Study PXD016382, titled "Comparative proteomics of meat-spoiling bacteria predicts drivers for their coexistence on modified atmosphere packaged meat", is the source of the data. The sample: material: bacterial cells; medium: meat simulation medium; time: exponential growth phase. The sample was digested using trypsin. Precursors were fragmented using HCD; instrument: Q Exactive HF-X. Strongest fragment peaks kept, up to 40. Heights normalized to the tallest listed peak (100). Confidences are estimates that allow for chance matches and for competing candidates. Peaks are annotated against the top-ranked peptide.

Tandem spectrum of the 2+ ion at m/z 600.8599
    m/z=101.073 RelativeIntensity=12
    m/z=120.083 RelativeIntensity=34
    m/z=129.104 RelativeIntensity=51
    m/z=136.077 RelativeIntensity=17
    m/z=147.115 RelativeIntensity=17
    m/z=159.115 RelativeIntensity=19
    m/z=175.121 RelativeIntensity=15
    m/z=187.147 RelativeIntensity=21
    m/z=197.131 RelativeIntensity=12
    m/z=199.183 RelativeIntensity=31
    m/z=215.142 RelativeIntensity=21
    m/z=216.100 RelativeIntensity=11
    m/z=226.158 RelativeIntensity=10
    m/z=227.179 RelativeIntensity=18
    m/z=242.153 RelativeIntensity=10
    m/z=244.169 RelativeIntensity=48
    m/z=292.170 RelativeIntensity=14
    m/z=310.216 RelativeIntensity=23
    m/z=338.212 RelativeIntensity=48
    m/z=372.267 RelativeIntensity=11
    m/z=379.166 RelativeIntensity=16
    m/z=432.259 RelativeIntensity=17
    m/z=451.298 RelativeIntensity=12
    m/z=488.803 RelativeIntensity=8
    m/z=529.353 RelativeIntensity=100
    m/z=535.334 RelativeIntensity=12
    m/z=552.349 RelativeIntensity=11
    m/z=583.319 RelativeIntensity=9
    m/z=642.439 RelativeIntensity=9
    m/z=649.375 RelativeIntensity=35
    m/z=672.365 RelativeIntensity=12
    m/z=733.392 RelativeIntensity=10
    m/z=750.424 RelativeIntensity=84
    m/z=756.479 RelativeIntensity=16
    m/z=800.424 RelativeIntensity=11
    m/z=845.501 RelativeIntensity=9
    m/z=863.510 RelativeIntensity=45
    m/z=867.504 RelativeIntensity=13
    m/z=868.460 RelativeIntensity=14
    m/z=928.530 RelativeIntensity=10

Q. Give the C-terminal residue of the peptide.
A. Lysine [K].

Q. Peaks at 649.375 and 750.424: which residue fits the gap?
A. Gap: 101.049 | Match: threonine (T) | Residue mass: 101.048

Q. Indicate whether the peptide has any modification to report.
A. Reportable modification: yes; cyclisation to pyroglutamate on the N-terminus.

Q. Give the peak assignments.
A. 101.07: Q immonium | 129.10: y1-H2O | 136.08: Y immonium | 147.12: y1 | 187.15: LT-CO internal | 197.13: a2 | 199.18: LI-CO internal | 215.14: LT internal | 216.10: TN internal | 226.16: y2-H2O | 227.18: LI internal | 244.17: y2 | 292.17: YK internal | 310.22: a3 | 338.21: b3 | 372.27: y3 | 379.17: TNY internal | 432.26: y7 2+ | 451.30: b4 | 488.80: y8 2+ | 535.33: y4 | 552.35: b5 | 649.38: y5 | 733.39: y6-NH3 | 750.42: y6 | 845.50: y7-H2O | 863.51: y7

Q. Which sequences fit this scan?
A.
#1 [-17.0265]-QLILTNYKPK - 0.99
Probable co-eluting peptide: KTLEEAQAGDNIGALLR [z=3] - 175.12: y1 | 529.35: y5 | 642.44: y6 | 672.37: b6 | 756.48: y7 | 800.42: b7 | 928.53: y9